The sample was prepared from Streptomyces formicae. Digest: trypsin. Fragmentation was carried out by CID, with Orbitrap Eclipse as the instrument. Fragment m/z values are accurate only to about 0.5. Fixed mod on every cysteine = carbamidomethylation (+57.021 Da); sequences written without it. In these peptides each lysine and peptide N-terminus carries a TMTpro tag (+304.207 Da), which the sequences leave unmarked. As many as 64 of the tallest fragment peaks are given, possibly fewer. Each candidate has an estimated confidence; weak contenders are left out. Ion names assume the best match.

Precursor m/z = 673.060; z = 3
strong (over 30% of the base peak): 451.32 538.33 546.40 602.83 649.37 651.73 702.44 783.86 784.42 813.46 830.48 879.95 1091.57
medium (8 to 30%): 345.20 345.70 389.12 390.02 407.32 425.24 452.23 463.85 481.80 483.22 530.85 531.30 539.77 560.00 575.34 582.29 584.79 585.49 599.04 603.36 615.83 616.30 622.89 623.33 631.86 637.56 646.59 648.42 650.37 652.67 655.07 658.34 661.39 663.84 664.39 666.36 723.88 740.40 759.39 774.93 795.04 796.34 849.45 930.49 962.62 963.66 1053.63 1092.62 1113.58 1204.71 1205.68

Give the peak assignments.
y1 451.32, y2 538.33, y3 666.36, y4 813.46, y4++ 407.32, y5++ 463.85, y7++ 584.79, y8++ 658.34, b3 603.36, b4 702.44, b5 849.45, b6 962.62, b6++ 481.80, b7 1091.57, b8 1204.71, b8++ 602.83, b10++ 740.40, b11++ 783.86, y3-H2O 648.42, b11-H2O++ 774.93, a3 575.34, b7++ or b2 546.40, y3-NH3 or y8-H2O++ 649.37, y1 13C 452.23, b6 13C 963.66, b7 13C 1092.62, b8 13C 1205.68

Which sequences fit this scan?
IQGVFLELM(+15.99)QSK - confident

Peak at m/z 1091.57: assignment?
The identity of the m/z 1091.57 peak is b7: the first 7 residues (IQGVFLE), charge 1+.

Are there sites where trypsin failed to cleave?
Missed cleavages: none.